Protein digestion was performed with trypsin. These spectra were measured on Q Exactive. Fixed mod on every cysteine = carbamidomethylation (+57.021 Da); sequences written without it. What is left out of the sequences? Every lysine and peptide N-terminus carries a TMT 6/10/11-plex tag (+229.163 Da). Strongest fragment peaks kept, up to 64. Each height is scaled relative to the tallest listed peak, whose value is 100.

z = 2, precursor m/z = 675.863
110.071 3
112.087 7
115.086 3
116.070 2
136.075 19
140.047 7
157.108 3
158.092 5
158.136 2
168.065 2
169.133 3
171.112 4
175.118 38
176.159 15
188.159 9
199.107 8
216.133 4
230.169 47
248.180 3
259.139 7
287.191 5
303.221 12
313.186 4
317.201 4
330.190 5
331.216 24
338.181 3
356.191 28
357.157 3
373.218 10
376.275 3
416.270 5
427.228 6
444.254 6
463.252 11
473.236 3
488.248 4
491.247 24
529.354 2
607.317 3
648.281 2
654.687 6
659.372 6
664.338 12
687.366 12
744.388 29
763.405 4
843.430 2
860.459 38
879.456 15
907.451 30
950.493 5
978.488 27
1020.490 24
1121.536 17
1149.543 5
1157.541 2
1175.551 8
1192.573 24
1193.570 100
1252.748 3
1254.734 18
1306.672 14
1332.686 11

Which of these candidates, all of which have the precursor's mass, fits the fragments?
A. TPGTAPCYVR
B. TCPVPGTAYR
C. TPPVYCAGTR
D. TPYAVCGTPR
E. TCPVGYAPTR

Option E: TCPVGYAPTR.

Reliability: 0.90
What each peak is:
* 112.087 = imm. R-NH3
* 136.075 = imm. Y
* 157.108 = y1-H2O
* 158.092 = y1-NH3
* 171.112 = internal PT-CO
* 175.118 = y1
* 199.107 = internal PT
* 230.169 = intact tag
* 259.139 = y2-NH3
* 303.221 = a1
* 331.216 = b1
* 356.191 = y3-NH3
* 357.157 = internal CPV
* 373.218 = y3
* 427.228 = y4-NH3
* 444.254 = y4
* 463.252 = a2
* 473.236 = b2-H2O
* 488.248 = internal PVGYA
* 491.247 = b2
* 607.317 = y5
* 659.372 = a4
* 664.338 = y6
* 687.366 = b4
* 744.388 = b5
* 763.405 = y7
* 843.430 = y8-NH3
* 860.459 = y8
* 879.456 = a6
* 907.451 = b6
* 950.493 = a7
* 978.488 = b7
* 1020.490 = y9